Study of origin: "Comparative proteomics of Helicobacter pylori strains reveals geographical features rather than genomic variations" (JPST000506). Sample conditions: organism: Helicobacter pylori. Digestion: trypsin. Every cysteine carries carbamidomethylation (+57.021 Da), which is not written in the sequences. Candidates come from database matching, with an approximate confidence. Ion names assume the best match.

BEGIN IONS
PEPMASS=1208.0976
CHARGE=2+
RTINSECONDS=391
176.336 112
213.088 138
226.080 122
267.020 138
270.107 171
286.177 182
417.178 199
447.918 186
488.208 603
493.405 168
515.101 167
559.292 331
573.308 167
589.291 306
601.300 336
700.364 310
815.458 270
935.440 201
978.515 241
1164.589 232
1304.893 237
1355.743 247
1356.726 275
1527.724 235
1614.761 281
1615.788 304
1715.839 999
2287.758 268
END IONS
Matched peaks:
  589.29 y6+
  815.46 y8+ +LL
  978.52 y9+ +Y
  1164.59 y10+ +W
  1527.72 y13+ +EAY
  1614.76 y14+ +S
  1715.84 y15+ +T
  700.36 b7+
  270.11 PDG internal
  488.21 PDGFA internal
Sequence: VPDGFAITSEAYWYLLEQGGAK
Match confidence: 90%
Alternative assignments: none
Modifications: none; Molecular formula: C113H163N25O34; Calculated mass: 2414.1794 Da; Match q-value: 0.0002; Order taken from the database: V1-I7, E10-Y12, E17-K22